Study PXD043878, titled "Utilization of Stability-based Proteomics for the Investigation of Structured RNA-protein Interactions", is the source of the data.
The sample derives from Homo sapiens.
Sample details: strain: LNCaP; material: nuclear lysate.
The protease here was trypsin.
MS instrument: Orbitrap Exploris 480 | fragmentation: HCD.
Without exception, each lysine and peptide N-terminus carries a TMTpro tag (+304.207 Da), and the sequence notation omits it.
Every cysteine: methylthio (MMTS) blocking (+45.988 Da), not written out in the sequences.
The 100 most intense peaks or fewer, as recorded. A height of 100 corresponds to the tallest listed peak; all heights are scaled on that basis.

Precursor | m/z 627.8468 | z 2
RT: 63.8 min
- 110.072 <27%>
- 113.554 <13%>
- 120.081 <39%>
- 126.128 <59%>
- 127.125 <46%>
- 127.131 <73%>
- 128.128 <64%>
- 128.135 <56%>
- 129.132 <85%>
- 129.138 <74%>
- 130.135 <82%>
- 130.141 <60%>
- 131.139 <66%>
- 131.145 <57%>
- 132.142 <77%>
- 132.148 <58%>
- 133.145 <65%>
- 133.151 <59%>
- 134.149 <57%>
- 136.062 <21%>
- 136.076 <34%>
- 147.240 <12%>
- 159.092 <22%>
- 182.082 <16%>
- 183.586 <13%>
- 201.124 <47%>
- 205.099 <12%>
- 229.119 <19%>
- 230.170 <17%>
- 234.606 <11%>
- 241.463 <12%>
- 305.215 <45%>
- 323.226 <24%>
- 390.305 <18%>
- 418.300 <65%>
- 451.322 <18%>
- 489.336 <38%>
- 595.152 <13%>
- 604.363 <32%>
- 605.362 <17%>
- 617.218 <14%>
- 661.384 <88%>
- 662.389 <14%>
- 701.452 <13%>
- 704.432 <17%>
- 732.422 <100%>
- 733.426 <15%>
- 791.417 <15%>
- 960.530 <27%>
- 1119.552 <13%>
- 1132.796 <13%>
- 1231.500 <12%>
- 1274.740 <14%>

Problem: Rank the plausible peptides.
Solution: LADGAIDLY (99%)

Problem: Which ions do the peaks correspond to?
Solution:
b(5)+: 732.422
b(4)+: 661.384
tag reporter: 129.132
tag reporter: 130.135
tag reporter: 132.142
tag reporter: 129.138
tag reporter: 127.131
tag reporter: 131.139
tag reporter: 133.145
b(1)+: 418.300
tag reporter: 128.128
tag reporter: 130.141
tag reporter: 126.128
tag reporter: 133.151
tag reporter: 132.148
tag reporter: 134.149
tag reporter: 131.145
tag reporter: 128.135
internal ID-CO: 201.124
tag reporter: 127.125
tag ion: 305.215
b(2)+: 489.336
Y immonium: 136.076
b(3)+: 604.363
b(7)+: 960.530
internal ID: 229.119
a(1)+: 390.305
a(5)+: 704.432
b(3)+ isotope: 605.362
y(1)+: 182.082
b(5)+ isotope: 733.426
b(4)+ isotope: 662.389

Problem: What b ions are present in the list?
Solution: b1, b2, b3, b4, b5 and b7.